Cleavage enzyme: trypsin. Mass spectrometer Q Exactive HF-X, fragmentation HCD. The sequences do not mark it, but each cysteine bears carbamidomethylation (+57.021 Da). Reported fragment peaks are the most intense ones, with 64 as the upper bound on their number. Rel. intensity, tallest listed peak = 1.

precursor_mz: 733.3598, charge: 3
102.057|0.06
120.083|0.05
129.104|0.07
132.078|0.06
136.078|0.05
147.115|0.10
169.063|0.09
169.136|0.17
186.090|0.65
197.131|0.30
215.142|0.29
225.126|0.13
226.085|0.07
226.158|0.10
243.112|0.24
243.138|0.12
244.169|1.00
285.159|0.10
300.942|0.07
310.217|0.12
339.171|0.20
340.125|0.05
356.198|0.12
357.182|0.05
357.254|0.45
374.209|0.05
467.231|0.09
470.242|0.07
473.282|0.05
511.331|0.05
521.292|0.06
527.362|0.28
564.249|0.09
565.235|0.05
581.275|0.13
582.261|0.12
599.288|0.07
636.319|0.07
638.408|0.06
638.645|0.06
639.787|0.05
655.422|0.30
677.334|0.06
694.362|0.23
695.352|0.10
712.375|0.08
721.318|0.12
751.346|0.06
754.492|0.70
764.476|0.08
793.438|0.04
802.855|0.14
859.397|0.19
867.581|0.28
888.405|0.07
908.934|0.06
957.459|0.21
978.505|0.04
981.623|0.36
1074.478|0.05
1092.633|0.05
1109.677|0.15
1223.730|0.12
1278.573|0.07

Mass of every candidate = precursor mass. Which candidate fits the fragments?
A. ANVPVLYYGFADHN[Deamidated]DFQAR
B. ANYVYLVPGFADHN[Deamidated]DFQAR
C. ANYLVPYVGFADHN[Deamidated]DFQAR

Which one? A, ANVPVLYYGFADHN[Deamidated]DFQAR.

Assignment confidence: 99%
Annotated peaks: 120.083 -> Imm-F, 136.078 -> Imm-Y, 169.063 -> b2-NH3, 186.090 -> b2, 285.159 -> b3, 310.217 -> internal PVL, 473.282 -> internal PVLY, 521.292 -> y4, 636.319 -> y5, 638.645 -> y16 3+, 639.787 -> y11 2+, 721.318 -> y12 2+, 751.346 -> y6, 802.855 -> y13 2+, 859.397 -> y14 2+, 888.405 -> y7, 908.934 -> y15 2+, 957.459 -> y16 2+, 1074.478 -> y9, 1278.573 -> y11